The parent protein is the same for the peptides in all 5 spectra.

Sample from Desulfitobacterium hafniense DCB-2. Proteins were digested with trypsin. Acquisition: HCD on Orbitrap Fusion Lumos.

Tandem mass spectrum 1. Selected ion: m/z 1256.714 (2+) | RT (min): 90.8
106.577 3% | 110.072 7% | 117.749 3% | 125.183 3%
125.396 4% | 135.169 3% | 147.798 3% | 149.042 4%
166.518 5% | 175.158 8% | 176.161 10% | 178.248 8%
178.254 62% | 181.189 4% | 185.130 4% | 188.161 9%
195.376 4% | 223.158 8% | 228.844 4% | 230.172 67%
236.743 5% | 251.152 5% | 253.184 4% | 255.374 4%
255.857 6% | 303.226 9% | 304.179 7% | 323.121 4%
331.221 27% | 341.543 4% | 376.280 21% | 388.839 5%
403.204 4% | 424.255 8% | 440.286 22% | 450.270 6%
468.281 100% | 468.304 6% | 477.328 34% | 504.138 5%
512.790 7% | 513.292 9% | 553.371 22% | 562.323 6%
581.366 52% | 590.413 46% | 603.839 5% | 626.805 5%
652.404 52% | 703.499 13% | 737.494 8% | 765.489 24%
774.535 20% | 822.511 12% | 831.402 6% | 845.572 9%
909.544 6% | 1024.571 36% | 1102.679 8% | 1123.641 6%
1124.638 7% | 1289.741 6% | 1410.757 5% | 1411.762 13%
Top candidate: (+229.16)-THIALGSDVTADEQAAILTK(+229.16) (99%)
Fragment ions: 376.28 -> y1+ +K(+229.16), 477.33 -> y2+ +T, 590.41 -> y3+ +L, 703.50 -> y4+ +I, 774.54 -> y5+ +A, 845.57 -> y6+ +A, 1102.68 -> y8+ +EQ, 331.22 -> b1+ +(+229.16)-T, 468.28 -> b2+ +H, 581.37 -> b3+ +I, 652.40 -> b4+ +A, 765.49 -> b5+ +L, 822.51 -> b6+ +G, 909.54 -> b7+ +S, 1024.57 -> b8+ +D, 1123.64 -> b9+ +V, 1410.76 -> b12+ +TAD, 450.27 -> b2-H2O+, 603.84 -> b10-H2O++, 303.23 -> a1+, 440.29 -> a2+, 553.37 -> a3+, 737.49 -> a5+, 185.13 -> IA internal, 223.16 -> HI-CO internal, 251.15 -> HI internal, 110.07 -> imm(H), 230.17 -> tag ion, 1124.64 -> b9+ iso1

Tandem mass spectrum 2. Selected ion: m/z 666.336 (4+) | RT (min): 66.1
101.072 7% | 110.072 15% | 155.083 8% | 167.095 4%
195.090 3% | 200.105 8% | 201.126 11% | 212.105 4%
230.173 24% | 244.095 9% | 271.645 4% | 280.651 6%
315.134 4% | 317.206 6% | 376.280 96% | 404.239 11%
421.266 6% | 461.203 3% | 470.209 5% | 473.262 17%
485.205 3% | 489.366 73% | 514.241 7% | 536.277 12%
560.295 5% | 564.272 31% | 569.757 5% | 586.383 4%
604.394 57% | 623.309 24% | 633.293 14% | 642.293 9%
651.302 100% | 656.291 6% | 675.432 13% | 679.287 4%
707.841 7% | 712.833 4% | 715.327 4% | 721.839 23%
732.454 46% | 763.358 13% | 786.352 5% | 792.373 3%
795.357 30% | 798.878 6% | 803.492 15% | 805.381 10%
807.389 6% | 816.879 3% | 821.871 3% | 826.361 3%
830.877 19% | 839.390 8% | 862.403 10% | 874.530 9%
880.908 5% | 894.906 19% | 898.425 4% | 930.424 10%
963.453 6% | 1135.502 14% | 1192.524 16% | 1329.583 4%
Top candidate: (+229.16)-SSC(+57.02)SPGGTGDGHLM(+15.99)AQAAGADLK(+229.16) (99%)
Fragment ions: 376.28 -> y1+ +K(+229.16), 489.37 -> y2+ +L, 604.39 -> y3+ +D, 675.43 -> y4+ +A, 732.45 -> y5+ +G, 803.49 -> y6+ +A, 874.53 -> y7+ +A, 317.21 -> b1+ +(+229.16)-S, 404.24 -> b2+ +S, 564.27 -> b3+ +C(+57.02), 651.30 -> b4+ +S, 805.38 -> b6+ +PG, 862.40 -> b7+ +G, 963.45 -> b8+ +T, 1135.50 -> b10+ +GD, 1192.52 -> b11+ +G, 1329.58 -> b12+ +H, 721.84 -> b13++ +L, 795.36 -> b14++ +M(+15.99), 830.88 -> b15++ +A, 894.91 -> b16++ +Q, 930.42 -> b17++ +A, 586.38 -> y3-H2O+, 633.29 -> b4-H2O+, 656.29 -> b12-H2O++, 712.83 -> b13-H2O++, 786.35 -> b14-H2O++, 821.87 -> b15-H2O++, 536.28 -> a3+, 623.31 -> a4+, 155.08 -> PG internal, 167.10 -> GH-CO internal, 195.09 -> GH internal, 200.11 -> AQ internal, 212.11 -> PGG internal, 244.10 -> GAD internal, 315.13 -> AGAD internal, 485.21 -> PGGTGD internal, 101.07 -> imm(Q), 110.07 -> imm(H), 230.17 -> tag ion

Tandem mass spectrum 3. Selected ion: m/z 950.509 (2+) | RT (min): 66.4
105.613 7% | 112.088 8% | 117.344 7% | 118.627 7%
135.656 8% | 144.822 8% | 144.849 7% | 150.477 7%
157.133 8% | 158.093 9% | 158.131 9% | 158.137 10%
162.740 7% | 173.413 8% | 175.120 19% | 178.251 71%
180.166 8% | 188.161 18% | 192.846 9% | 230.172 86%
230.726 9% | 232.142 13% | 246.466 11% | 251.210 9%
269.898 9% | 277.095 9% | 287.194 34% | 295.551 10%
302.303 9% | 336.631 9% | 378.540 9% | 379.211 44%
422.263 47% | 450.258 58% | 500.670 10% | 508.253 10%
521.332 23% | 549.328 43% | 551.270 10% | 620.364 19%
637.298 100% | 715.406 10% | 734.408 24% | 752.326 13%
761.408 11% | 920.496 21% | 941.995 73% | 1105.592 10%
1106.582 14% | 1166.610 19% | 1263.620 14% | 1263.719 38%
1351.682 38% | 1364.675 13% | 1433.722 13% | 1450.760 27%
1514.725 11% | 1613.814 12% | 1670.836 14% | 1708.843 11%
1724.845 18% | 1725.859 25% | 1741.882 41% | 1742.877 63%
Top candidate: (+229.16)-GYVANGK(+229.16)DEEFGR (99%)
Fragment ions: 175.12 -> y1+ +R, 232.14 -> y2+ +G, 379.21 -> y3+ +F, 508.25 -> y4+ +E, 637.30 -> y5+ +E, 752.33 -> y6+ +D, 1166.61 -> y8+ +GK(+229.16), 1351.68 -> y10+ +AN, 1450.76 -> y11+ +V, 1613.81 -> y12+ +Y, 287.19 -> b1+ +(+229.16)-G, 450.26 -> b2+ +Y, 549.33 -> b3+ +V, 620.36 -> b4+ +A, 734.41 -> b5+ +N, 1263.72 -> b8+ +GK(+229.16)D, 761.41 -> b10++ +EE, 158.09 -> y1-NH3+, 1263.62 -> y9-NH3+, 1433.72 -> y11-NH3+, 422.26 -> a2+, 521.33 -> a3+, 942.00 -> prec-NH3++, 112.09 -> imm(R-NH3), 230.17 -> tag ion

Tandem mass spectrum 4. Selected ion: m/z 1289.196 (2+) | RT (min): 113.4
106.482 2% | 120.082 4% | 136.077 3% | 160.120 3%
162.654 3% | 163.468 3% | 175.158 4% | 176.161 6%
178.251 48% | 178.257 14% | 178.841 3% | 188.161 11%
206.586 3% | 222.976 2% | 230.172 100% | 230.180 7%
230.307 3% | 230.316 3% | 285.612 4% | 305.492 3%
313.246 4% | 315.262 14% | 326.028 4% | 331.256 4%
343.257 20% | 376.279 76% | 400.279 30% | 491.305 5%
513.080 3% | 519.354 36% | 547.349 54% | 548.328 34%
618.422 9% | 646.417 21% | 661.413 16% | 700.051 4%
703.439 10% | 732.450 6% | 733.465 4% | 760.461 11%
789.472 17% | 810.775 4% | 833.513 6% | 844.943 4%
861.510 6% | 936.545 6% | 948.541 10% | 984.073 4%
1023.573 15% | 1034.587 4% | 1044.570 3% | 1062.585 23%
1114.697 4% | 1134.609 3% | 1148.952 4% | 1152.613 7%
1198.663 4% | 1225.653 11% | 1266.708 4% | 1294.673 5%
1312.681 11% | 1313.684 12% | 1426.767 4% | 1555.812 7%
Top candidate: (+229.16)-LGFVGGTSNYSIESFGAIGDK(+229.16) (99%)
Fragment ions: 376.28 -> y1+ +K(+229.16), 491.31 -> y2+ +D, 548.33 -> y3+ +G, 661.41 -> y4+ +I, 732.45 -> y5+ +A, 789.47 -> y6+ +G, 936.55 -> y7+ +F, 1023.57 -> y8+ +S, 1152.61 -> y9+ +E, 343.26 -> b1+ +(+229.16)-L, 400.28 -> b2+ +G, 547.35 -> b3+ +F, 646.42 -> b4+ +V, 703.44 -> b5+ +G, 760.46 -> b6+ +G, 861.51 -> b7+ +T, 948.54 -> b8+ +S, 1062.59 -> b9+ +N, 1225.65 -> b10+ +Y, 1312.68 -> b11+ +S, 1134.61 -> y9-H2O+, 1044.57 -> b9-H2O+, 1294.67 -> b11-H2O+, 315.26 -> a1+, 519.35 -> a3+, 618.42 -> a4+, 833.51 -> a7+, 1034.59 -> a9+, 120.08 -> imm(F), 136.08 -> imm(Y), 230.17 -> tag ion, 1313.68 -> b11+ iso1

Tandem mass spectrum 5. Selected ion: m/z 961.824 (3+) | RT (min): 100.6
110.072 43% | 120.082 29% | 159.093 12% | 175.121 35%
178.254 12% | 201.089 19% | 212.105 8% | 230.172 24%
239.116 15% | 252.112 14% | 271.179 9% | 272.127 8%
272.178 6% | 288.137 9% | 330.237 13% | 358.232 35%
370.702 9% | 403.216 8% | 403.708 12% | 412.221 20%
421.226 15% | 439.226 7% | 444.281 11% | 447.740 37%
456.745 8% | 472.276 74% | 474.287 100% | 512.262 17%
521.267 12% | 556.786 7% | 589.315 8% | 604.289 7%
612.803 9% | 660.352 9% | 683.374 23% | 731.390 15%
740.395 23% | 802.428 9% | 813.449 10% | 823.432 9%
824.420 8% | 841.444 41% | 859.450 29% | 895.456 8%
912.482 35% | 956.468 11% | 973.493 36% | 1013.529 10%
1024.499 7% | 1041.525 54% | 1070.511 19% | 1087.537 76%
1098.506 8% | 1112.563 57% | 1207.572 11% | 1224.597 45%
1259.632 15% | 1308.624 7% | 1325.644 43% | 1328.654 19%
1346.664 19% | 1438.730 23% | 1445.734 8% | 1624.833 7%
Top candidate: (+229.16)-QNPNGTAEAFSVLTHNNGAAADWLR (99%)
Fragment ions: 175.12 -> y1+ +R, 474.29 -> y3+ +WL, 589.32 -> y4+ +D, 660.35 -> y5+ +A, 731.39 -> y6+ +A, 802.43 -> y7+ +A, 859.45 -> y8+ +G, 973.49 -> y9+ +N, 1087.54 -> y10+ +N, 1224.60 -> y11+ +H, 612.80 -> y11++, 1325.64 -> y12+ +T, 1438.73 -> y13+ +L, 1624.83 -> y15+ +SV, 358.23 -> b1+ +(+229.16)-Q, 472.28 -> b2+ +N, 683.37 -> b4+ +PN, 740.40 -> b5+ +G, 841.44 -> b6+ +T, 912.48 -> b7+ +A, 1041.53 -> b8+ +E, 1112.56 -> b9+ +A, 1259.63 -> b10+ +F, 1346.66 -> b11+ +S, 1445.73 -> b12+ +V, 271.18 -> y2-NH3+, 421.23 -> y8-H2O++, 956.47 -> y9-NH3+, 1070.51 -> y10-NH3+, 1207.57 -> y11-NH3+, 604.29 -> y11-NH3++, 1308.62 -> y12-NH3+, 823.43 -> b6-H2O+, 824.42 -> b6-NH3+, 895.46 -> b7-NH3+, 1024.50 -> b8-NH3+, 1328.65 -> b11-H2O+, 330.24 -> a1+, 444.28 -> a2+, 813.45 -> a6+, 1013.53 -> a8+, 201.09 -> AE internal, 212.11 -> NP internal, 239.12 -> TH internal, 252.11 -> HN internal, 272.13 -> AEA internal, 110.07 -> imm(H), 120.08 -> imm(F), 159.09 -> imm(W), 230.17 -> tag ion

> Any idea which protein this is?
Urocanate reductase (Dhaf_3960, B8FSI5).

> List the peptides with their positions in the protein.
LGFVGGTSNYSIESFGAIGDK (178-198), THIALGSDVTADEQAAILTK (199-218), QNPNGTAEAFSVLTHNNGAAADWLR (219-243), SSCSPGGTGDGHLMAQAAGADLK (347-369), GYVANGKDEEFGR (482-494).

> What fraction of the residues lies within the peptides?
102 of 577 residues, which is 18%.